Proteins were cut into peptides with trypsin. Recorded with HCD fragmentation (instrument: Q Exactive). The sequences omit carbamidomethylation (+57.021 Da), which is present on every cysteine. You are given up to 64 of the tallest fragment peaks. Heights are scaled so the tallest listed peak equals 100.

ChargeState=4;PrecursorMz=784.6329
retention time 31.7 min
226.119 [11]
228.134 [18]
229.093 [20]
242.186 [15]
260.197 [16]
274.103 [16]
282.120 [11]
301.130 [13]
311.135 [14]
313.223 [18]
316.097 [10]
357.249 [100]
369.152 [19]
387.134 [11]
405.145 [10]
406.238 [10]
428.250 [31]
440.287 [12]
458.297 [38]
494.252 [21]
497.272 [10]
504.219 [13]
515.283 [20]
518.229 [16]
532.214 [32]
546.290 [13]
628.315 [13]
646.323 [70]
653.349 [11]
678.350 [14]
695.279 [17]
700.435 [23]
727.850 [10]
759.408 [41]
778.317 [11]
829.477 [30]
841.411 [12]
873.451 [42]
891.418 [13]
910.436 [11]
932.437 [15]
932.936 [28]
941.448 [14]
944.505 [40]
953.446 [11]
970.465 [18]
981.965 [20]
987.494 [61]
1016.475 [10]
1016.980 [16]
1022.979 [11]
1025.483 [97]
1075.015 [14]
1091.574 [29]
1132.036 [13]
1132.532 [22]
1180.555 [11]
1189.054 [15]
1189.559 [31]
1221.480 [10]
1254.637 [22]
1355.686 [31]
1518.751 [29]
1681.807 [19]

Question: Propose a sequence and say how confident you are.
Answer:
#1 KLADSMINNVSGSHYYTYFDENKTPIK (0.99)

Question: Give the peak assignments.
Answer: 228.134 internal IN, 229.093 internal NN, 242.186 b2, 260.197 y2, 274.103 internal ADS, 282.120 internal GSH, 301.130 internal HY, 313.223 b3, 357.249 y3, 369.152 internal SGSH, 405.145 internal ADSM, 406.238 y7-H2O^2+, 428.250 b4, 440.287 y4-H2O, 458.297 y4, 494.252 b9^2+, 497.272 b5-H2O, 515.283 b5, 546.290 y9^2+, 628.315 b6-H2O, 646.323 b6, 678.350 y11^2+, 700.435 y6, 727.850 b14^2+, 759.408 b7, 829.477 y7, 841.411 y13^2+, 873.451 b8, 932.437 b17-H2O^2+, 932.936 b17-NH3^2+, 941.448 b17^2+, 944.505 y8, 953.446 y15^2+, 970.465 b9-NH3, 981.965 y16^2+, 987.494 b9, 1016.475 y17-H2O^2+, 1016.980 y17-H2O^2+ iso1, 1022.979 b18^2+, 1025.483 y17^2+, 1075.015 y18^2+, 1091.574 y9, 1132.036 y19^2+, 1132.532 y19^2+ iso1, 1180.555 y20-NH3^2+, 1189.054 y20^2+, 1189.559 y20^2+ iso1, 1254.637 y10, 1355.686 y11, 1518.751 y12, 1681.807 y13

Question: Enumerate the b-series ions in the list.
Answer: b2, b3, b4, b5, b6, b7, b8, b9, b14, b17 and b18.